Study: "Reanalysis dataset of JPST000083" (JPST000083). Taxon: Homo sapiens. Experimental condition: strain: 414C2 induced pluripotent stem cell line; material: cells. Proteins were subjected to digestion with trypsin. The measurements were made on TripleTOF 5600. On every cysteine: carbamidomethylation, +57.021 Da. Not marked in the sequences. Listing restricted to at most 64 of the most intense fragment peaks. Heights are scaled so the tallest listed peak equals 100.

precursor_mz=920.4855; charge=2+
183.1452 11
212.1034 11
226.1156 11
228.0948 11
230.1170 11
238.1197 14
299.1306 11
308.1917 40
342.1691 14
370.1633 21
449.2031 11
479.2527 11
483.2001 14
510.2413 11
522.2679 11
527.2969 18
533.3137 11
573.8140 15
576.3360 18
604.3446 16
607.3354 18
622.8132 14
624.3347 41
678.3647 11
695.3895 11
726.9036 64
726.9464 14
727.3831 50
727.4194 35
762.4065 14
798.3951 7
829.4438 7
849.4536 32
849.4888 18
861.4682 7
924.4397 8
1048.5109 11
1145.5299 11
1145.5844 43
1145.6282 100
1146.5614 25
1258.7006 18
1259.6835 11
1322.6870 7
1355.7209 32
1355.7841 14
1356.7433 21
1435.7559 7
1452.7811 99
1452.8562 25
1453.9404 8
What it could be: {"ASASAPPLPQAPQPPAPSR": 0.99}
PTMs: none
Elemental formula: C81H130N24O25
Calculated mass: 1838.9639 Da
Precursor mass error: -4.0 ppm
Explained intensity: 45%
Protein match: E3 ubiquitin-protein ligase TRIM71 (TRIM71, Q2Q1W2)
Position in protein: 160-178
Organism: Homo sapiens
Fragment assignments: 212.1034 b3-H2O | 230.1170 b3 | 299.1306 b4-H2O | 308.1917 internal PPL | 342.1691 y3-NH3 | 370.1633 b5-H2O | 527.2969 y5 | 624.3347 y6 | 678.3647 y13^2 | 726.9036 y14^2 | 762.4065 y15^2 | 849.4536 y8 | 1145.5844 y11 | 1258.7006 y12 | 1355.7209 y13 | 1435.7559 y14-NH3 | 1452.7811 y14